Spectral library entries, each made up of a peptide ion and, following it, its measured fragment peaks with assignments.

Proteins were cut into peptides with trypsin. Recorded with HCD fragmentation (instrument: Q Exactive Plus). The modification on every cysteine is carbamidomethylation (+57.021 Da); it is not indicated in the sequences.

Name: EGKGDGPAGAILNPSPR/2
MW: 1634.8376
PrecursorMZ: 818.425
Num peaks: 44
120.0809 49
120.1393 29
127.0863 33
129.0929 72
129.1022 999
129.1118 44 immonium R
136.0755 63
141.1024 63
147.1129 45
169.0604 37 b2-H2O
175.1184 142 y1
186.1241 137 internal-GK
209.0630 59
226.1180 37 internal-GPA
238.1167 34
255.1454 106 y2-NH3
272.1720 89 y2
274.3941 33
297.1554 62 b3-H2O
301.0565 61
336.1674 79
354.1762 120 b4-H2O
354.2146 30
359.2016 45 y3
372.1875 54 b4
438.2489 65 y4-H2O
456.2546 300 y4
469.2042 144 b5-H2O
487.2170 79 b5
508.2141 38
526.2286 44 b6-H2O
570.2992 164 y5
683.3854 94 y6
703.4974 45
704.1334 36
796.4660 108 y7
867.5036 90 y8
924.5223 233 y9
995.5505 46 y10
1092.3973 35
1092.6193 152 y11
1149.6346 310 y12
1264.6626 76 y13
1321.6830 117 y14
Reliability: near certain, 99%